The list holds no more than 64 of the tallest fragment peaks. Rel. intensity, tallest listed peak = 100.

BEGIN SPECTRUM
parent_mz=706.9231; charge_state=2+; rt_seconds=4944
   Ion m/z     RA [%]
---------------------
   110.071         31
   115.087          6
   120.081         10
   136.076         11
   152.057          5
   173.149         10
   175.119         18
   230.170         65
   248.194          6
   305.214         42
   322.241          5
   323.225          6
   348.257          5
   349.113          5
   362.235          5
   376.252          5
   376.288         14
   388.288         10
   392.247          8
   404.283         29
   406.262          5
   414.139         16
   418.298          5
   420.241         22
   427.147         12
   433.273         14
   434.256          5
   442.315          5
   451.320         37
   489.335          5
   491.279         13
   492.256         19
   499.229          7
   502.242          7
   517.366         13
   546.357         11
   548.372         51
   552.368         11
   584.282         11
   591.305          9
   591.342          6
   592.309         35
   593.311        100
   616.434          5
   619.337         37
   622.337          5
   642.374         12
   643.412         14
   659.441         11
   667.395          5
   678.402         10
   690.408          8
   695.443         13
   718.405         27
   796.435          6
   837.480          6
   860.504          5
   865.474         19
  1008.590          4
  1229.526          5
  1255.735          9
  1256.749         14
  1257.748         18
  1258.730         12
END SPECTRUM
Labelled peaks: [(120.081, "imm F"), (305.214, "intact tag"), (392.247, "a(1)"), (420.241, "b(1)"), (451.320, "y(1)"), (491.279, "b(2)"), (548.372, "y(2)"), (591.342, "a(3)"), (619.337, "b(3)"), (690.408, "a(4)"), (695.443, "y(3)"), (718.405, "b(4)"), (837.480, "a(5)"), (865.474, "b(5)")]
Best hit: (tmtpro)-DAQVFPK(tmtpro) (prob. 99%)
PTMs: a TMTpro tag on the N-terminus and a TMTpro tag on K7
Molecular formula: C53[13C]14H107N11[15N]4O17
Theoretical neutral mass: 1411.8320 Da
Precursor mass error: -0.3 ppm
Cleavages seen: 6 of 6
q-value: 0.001
Protein match: Pyridine nucleotide-disulfide oxidoreductase domain-containing protein 2 (PYROXD2, Q8N2H3)
Precursor neutral mass: 1411.832 Da
Order not shown by the fragments: none

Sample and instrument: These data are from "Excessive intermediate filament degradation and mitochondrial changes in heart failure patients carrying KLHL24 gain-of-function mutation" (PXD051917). The sample comes from Homo sapiens. Digestion protease: trypsin. Spectra from Orbitrap Exploris 480, fragmentation method HCD.